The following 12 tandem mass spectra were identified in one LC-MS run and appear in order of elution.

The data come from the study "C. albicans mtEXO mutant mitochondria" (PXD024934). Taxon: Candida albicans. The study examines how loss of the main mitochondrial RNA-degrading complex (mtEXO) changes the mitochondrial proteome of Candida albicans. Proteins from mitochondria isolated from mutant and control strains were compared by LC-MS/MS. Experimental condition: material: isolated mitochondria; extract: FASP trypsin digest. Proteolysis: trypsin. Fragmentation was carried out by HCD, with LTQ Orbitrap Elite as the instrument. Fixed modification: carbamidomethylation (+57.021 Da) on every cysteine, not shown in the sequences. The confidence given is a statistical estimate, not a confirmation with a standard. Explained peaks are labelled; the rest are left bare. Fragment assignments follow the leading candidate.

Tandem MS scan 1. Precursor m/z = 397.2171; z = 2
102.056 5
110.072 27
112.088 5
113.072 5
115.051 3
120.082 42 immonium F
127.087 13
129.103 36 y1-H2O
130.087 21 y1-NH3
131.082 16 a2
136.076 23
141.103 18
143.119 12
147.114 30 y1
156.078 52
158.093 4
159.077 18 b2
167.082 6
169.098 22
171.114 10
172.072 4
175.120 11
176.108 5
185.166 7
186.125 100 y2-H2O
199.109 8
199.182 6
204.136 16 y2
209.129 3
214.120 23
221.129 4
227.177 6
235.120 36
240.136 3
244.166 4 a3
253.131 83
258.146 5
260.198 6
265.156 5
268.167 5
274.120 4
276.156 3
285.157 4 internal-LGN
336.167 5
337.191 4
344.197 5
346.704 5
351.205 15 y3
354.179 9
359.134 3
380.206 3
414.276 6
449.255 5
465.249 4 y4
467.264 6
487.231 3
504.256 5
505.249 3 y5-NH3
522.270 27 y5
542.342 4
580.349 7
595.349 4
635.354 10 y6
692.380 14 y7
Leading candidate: TGLGNFGK [high, 99%]
Measured neutral mass: 792.420 Da | Order taken from the database: none

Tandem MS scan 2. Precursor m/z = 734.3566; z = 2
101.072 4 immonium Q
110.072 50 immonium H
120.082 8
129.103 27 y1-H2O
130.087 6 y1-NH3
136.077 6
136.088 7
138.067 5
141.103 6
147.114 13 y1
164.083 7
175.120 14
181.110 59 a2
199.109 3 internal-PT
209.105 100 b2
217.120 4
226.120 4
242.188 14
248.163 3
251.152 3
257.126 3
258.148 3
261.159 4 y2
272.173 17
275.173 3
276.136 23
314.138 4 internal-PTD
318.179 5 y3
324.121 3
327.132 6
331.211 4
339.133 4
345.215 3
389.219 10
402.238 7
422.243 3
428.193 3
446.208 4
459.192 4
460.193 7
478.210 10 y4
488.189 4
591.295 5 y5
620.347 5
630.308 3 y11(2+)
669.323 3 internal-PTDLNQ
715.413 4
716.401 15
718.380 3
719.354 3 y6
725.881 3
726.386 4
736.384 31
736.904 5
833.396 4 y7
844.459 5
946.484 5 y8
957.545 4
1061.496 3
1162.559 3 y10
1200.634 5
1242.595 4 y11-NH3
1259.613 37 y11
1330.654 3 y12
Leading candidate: HAPTDLNQLCGNK [high, 99%]
Measured neutral mass: 1466.699 Da | Order taken from the database: T4-D5

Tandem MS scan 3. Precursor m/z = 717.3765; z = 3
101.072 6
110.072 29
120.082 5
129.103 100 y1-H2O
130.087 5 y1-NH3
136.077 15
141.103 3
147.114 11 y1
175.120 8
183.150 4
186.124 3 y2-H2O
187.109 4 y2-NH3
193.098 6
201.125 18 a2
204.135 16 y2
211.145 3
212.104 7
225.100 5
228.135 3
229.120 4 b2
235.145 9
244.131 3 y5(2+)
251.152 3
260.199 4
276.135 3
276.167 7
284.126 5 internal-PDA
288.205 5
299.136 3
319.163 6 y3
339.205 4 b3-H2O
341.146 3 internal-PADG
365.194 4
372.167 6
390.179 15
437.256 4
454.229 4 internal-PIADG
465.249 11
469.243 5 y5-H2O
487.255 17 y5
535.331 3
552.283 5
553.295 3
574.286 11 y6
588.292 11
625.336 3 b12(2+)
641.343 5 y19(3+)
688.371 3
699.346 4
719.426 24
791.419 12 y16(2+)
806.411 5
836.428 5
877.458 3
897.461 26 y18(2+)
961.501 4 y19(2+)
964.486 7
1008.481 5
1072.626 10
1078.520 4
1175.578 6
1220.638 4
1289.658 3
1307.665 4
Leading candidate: DIKPDARPIADGDLVSPADGK [fairly high, 90%]
Measured neutral mass: 2149.108 Da | Order taken from the database: D1-I2, P4-D5, A6-G12, D13-V15, P17-A18

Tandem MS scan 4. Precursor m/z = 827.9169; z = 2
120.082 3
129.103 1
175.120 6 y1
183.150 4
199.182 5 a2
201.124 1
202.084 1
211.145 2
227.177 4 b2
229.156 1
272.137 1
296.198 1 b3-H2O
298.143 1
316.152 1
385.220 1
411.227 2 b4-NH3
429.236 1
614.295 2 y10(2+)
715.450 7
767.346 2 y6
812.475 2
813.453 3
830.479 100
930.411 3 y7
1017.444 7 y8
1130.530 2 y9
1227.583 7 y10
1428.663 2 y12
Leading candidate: ILSNPISYNNYNSR [high, 99%]
Measured neutral mass: 1653.819 Da | Order taken from the database: S3-N4, N9-S13

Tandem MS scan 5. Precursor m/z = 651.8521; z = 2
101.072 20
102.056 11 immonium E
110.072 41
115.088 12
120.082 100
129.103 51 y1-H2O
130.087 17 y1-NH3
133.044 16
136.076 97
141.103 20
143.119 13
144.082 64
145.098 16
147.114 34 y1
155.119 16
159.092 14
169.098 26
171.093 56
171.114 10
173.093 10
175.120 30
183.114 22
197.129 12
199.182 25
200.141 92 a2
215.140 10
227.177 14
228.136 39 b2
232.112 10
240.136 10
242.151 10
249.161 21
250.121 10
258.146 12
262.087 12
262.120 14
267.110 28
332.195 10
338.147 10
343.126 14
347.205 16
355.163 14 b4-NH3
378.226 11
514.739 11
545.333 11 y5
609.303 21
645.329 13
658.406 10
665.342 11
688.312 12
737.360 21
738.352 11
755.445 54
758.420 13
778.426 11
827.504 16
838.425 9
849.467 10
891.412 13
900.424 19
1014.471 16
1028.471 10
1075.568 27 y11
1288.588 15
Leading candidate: NLGSSGEIVDALK [fairly high, 90%]
Measured neutral mass: 1301.690 Da | Order taken from the database: N1-L2, G3-I8, V9-L12
Likely also present: AAFNYQFDATR (2+), giving 175.12 = y1 | 347.21 = y3 | 609.30 = y5 | 737.36 = y6 | 900.42 = y7 | 1014.47 = y8

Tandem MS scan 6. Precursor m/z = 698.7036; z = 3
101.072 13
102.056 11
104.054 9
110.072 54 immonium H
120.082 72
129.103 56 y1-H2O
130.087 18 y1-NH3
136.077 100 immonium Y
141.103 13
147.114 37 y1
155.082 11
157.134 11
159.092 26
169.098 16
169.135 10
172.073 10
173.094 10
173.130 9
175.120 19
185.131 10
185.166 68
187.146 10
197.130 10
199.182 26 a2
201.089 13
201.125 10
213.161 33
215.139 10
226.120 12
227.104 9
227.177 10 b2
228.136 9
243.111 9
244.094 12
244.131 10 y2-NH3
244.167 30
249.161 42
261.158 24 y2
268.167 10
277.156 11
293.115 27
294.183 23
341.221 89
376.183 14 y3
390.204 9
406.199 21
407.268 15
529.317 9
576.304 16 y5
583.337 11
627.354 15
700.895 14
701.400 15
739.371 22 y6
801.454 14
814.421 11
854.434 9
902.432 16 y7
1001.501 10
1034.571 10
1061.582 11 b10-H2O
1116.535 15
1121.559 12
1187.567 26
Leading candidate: LLTTHLNNATLYYSIDNK [fairly high, 90%]
Measured neutral mass: 2093.089 Da | Order taken from the database: T3-L11, S14-I15

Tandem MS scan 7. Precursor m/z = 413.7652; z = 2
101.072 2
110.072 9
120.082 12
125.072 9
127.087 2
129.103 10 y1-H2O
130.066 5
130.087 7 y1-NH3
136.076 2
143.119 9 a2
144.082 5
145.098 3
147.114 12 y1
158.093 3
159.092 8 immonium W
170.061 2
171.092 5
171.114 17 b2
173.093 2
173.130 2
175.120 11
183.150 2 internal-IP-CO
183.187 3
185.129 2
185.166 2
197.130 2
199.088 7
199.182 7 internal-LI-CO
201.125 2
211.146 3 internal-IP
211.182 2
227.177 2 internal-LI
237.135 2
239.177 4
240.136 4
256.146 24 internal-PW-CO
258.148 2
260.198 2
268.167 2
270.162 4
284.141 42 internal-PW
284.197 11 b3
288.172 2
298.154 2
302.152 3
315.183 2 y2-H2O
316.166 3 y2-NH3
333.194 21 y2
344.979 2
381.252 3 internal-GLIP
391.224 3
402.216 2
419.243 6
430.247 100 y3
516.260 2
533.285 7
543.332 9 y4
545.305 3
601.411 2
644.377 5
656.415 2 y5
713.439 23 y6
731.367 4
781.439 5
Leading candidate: IGLIPWK [high, 99%]
Measured neutral mass: 825.516 Da | Order taken from the database: none

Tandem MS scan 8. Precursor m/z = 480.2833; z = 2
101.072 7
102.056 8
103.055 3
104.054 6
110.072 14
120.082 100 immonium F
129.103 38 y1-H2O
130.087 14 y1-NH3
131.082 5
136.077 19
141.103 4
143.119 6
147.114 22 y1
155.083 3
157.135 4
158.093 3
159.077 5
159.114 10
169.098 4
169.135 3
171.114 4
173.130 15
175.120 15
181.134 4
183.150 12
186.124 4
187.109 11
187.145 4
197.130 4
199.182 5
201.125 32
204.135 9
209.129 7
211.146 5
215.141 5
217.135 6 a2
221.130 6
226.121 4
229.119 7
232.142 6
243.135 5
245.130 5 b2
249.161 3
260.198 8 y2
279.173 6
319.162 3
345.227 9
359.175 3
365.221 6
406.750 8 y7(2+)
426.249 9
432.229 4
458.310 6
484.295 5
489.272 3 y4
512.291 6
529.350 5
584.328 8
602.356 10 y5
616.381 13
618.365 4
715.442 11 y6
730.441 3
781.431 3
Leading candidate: FPLLDNLK [high, 99%]
Measured neutral mass: 958.552 Da | Order taken from the database: D5-N6

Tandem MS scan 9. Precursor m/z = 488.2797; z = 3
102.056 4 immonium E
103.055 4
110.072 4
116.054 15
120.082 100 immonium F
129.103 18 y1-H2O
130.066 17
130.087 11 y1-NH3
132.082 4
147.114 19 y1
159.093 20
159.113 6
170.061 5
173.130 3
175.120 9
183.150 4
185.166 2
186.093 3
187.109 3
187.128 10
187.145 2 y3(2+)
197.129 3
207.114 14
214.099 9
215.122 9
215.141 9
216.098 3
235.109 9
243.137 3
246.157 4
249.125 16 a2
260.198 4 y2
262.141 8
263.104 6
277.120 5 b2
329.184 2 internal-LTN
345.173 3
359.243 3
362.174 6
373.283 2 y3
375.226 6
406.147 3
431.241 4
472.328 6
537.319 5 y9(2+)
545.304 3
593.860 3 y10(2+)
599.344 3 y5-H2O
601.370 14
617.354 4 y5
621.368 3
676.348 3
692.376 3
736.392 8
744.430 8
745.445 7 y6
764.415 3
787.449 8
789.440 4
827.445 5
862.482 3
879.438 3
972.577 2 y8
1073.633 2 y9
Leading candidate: FELTNLKEDLLK [high, 99%]
Measured neutral mass: 1461.817 Da | Order taken from the database: F1-E2, N5-L6, E8-D9
Likely also present: WWEIIAR (2+), giving 175.12 = y1 | 246.16 = y2 | 359.24 = y3 | 472.33 = y4 | 601.37 = y5 | 787.45 = y6

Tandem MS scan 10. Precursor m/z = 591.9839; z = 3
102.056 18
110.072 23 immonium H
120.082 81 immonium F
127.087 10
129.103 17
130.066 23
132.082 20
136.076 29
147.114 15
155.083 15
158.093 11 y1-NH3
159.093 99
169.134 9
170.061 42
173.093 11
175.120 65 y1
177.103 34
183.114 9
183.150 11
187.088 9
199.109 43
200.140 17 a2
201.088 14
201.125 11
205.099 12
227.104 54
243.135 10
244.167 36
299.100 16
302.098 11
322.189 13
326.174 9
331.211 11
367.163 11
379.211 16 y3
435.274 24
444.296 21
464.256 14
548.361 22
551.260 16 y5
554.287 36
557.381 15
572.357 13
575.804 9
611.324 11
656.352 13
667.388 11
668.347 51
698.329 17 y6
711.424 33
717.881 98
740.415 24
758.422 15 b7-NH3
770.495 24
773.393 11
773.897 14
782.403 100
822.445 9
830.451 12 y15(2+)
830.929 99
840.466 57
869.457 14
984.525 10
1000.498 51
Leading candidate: NLTLHPVTTVFGDFGR [fairly high, 90%]
Measured neutral mass: 1772.930 Da | Order taken from the database: L2-V10, G12-D13, F14-G15

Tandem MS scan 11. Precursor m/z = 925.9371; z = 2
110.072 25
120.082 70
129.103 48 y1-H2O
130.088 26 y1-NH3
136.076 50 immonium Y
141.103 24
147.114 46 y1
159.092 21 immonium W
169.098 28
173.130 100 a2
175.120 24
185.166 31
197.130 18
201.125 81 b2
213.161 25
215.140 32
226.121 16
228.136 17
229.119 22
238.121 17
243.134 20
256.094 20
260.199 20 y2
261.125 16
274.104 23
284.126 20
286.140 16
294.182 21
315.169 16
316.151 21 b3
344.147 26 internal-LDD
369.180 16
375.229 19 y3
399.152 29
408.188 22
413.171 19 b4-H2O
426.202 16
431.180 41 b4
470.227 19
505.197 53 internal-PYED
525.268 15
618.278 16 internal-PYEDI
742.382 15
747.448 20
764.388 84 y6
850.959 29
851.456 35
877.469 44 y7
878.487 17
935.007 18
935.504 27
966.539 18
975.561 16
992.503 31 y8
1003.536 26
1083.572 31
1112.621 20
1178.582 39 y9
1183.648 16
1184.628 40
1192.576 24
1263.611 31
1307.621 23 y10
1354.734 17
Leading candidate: SLDDLEWDLPYEDIK [fairly high, 90%]
Measured neutral mass: 1849.860 Da | Order taken from the database: S1-L2, P10-E12

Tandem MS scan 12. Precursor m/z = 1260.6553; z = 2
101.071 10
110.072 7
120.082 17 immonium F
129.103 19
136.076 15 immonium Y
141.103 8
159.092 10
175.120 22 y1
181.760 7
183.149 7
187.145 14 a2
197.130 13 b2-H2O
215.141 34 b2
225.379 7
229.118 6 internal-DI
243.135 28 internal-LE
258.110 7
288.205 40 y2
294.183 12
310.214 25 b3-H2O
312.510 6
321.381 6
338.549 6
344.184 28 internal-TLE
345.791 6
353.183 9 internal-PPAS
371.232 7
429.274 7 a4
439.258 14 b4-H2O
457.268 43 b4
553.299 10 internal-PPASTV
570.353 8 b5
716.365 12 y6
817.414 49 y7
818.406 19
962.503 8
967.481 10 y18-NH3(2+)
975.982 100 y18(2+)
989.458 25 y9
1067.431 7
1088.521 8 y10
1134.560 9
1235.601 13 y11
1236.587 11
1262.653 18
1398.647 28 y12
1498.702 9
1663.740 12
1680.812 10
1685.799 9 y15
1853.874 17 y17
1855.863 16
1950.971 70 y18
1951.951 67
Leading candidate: ITLELPPASTVYFVGDTPESDIR [high, 99%]
Measured neutral mass: 2519.296 Da | Order taken from the database: I1-T2, L3-E4, P7-A8, S9-V11, G15-D16, P18-D21